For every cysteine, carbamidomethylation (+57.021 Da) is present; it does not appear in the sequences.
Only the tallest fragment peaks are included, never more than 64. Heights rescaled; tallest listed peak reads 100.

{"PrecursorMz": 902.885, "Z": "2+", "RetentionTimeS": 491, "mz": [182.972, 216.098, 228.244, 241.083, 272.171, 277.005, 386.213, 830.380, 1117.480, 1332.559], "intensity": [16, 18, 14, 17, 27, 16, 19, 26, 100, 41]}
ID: QESQNTSAENSNENPR
Confidence: 90%
PTMs: none; Calculated mass: 1803.7620 Da; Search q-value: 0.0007; Source protein: Hrp65 protein isoform X1 (726178, A0A7M7M5V9); Organism: Apis mellifera; Neutral mass: 1803.755 Da
Fragment assignments: y2 (272.171), y3 (386.213), y7 (830.380), y10 (1117.480), y12 (1332.559), b2-NH3 (241.083), int. SQ (216.098)

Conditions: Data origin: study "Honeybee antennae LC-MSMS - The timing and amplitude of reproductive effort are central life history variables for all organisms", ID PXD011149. Sample origin: Apis mellifera. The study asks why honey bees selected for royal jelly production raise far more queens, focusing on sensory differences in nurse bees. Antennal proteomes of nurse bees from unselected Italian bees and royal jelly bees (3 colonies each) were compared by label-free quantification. Protease used: trypsin. Instrument used: Q Exactive.